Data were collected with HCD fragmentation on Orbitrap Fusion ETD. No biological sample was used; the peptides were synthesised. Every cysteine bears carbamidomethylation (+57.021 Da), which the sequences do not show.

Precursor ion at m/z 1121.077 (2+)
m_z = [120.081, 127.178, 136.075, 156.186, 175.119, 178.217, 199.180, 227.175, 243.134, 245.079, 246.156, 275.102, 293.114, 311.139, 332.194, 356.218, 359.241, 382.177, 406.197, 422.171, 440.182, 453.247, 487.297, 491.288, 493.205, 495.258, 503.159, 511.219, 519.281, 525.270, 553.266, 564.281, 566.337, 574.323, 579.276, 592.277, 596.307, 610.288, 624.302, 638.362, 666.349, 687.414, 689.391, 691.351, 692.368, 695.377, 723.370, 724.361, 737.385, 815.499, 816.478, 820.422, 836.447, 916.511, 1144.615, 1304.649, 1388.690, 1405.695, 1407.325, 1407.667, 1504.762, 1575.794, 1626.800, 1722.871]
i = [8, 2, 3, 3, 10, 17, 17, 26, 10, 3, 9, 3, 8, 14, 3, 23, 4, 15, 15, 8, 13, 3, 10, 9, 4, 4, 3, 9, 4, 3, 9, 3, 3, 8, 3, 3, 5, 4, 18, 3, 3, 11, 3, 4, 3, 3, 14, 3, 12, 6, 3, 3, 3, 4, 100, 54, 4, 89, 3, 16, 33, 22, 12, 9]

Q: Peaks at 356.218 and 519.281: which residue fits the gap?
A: The gap equals 163.063 and corresponds to tyrosine (Y), which has a residue mass of 163.063.

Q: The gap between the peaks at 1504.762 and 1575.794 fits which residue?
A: That is a gap of 71.032, so it matches alanine (A) (residue mass 71.037).

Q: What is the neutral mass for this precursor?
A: The value is 2240.139 Da, the product of (m/z − 1.00728) and 2.

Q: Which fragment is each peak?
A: y1 at 175.12, y2 at 246.16, y3 at 359.24, y4 at 487.30, y6 at 687.41, y8 at 916.51, y10 at 1144.62, y11 at 1304.65, y12 at 1405.70, y13 at 1504.76, y14 at 1575.79, y15 at 1722.87, b2 at 227.18, b3 at 356.22, b4 at 519.28, b5 at 666.35, b6 at 737.39, b7 at 836.45, a2 at 199.18, a4 at 491.29, a5 at 638.36, internal LE at 243.13, internal EY-H2O at 275.10, internal EY at 293.11, internal YF at 311.14, internal YFA at 382.18, internal LEY at 406.20, internal EYF-H2O at 422.17, internal EYF at 440.18, internal EYFA at 511.22, internal LEYF at 553.27, immonium F at 120.08, immonium Y at 136.08

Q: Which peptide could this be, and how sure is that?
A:
1. ILEYFAVTCPMTQSLQIAR	firm, 99%

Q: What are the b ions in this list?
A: b2, b3, b4, b5, b6 and b7.

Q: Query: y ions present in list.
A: y1, y2, y3, y4, y6, y8, y10, y11, y12, y13, y14 and y15.